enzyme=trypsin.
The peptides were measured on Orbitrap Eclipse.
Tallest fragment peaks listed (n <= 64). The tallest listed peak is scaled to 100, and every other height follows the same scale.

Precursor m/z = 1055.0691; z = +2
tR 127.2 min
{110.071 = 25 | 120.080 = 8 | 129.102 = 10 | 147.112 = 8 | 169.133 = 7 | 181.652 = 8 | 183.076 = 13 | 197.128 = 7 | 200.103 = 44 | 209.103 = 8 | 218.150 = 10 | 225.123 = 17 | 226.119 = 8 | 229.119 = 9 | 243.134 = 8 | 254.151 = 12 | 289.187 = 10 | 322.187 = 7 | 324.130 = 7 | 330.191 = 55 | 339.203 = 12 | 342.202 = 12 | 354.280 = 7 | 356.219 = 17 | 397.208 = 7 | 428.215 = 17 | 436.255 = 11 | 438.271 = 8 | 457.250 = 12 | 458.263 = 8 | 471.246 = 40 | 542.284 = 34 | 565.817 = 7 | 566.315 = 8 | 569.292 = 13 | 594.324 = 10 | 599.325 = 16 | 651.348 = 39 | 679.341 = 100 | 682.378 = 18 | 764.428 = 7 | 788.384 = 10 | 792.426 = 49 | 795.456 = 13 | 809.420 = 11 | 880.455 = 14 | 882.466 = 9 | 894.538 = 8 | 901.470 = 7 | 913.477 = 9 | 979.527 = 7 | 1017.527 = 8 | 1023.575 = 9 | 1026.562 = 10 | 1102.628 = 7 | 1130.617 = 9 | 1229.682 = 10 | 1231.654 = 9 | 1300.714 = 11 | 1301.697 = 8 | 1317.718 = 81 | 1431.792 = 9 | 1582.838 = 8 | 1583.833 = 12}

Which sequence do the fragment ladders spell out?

The precursor ion (m/z 1055.0691, charge 2+) has a neutral mass of 2108.124 Da.

From the C-terminus, the y series, with water plus one proton (19.018) as its origin:
y1 147.112: +128.094 = K
y2 218.150: +71.038 = A
y3 289.187: +71.037 = A
y4 436.255: +147.068 = F
y6 594.324: +158.069 = tentatively A + S, or G + T, order unknown
y8 809.420: +215.096 = tentatively N + T, or Q + S, order unknown
y9 880.455: +71.035 = A
y10 979.527: +99.072 = V
y? 1317.718: +338.191 = a stretch of undetermined residues
Gap from the last y ion to MH+: 791.41 = a stretch of undetermined residues

Reading the b ions from the N-terminus, with a proton (1.007) as the start:
b2 243.134: +242.127 = tentatively E + L/I, or K + N, order unknown
b3 356.219: +113.085 = L/I
b4 471.246: +115.027 = D
b5 542.284: +71.038 = A
b6 679.341: +137.057 = H
b7 792.426: +113.085 = L/I
b9 1017.527: +225.101 = tentatively P + Q, order unknown
b10 1130.617: +113.090 = L/I
b11 1229.682: +99.065 = V
b12 1300.714: +71.032 = A

Sequence with mass gaps: {242.127}LDAHL{225.101}LVA{215.096}{158.069}FAAK. I and L are not distinguished.

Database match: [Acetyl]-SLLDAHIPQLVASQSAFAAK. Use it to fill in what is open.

[Acetyl]-SL weighs 242.127, for the gap of 242.127.
PQ weighs 225.111, for the gap of 225.101.
SQ weighs 215.091, for the gap of 215.096.
SA weighs 158.069, for the gap of 158.069.
The peptide's calculated mass is 2108.127 Da.

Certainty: 99%
Peak assignments: 110.071: imm. H, 120.080: imm. F, 129.102: y1-H2O, 147.112: y1, 209.103: int(AH), 218.150: y2, 225.123: b2-H2O, 226.119: int(PQ), 229.119: int(LD), 243.134: b2, 289.187: y3, 322.187: int(AHI), 324.130: int(DAH), 339.203: int(IPQ), 342.202: int(LLD), 356.219: b3, 436.255: y4, 438.271: int(PQLV), 471.246: b4, 542.284: b5, 565.817: b10++, 566.315: b10++ M+1, 594.324: y6, 651.348: a6, 679.341: b6, 764.428: a7, 792.426: b7, 809.420: y8, 880.455: y9, 979.527: y10, 1017.527: b9, 1102.628: a10, 1130.617: b10, 1229.682: b11, 1300.714: b12, 1317.718: y13
Probably co-isolated: AQIDVPLTEQLIVEYYSK (2+), giving 200.103: b2, 397.208: y3, 428.215: b4, 788.384: y6, 901.470: y7, 1582.838: y13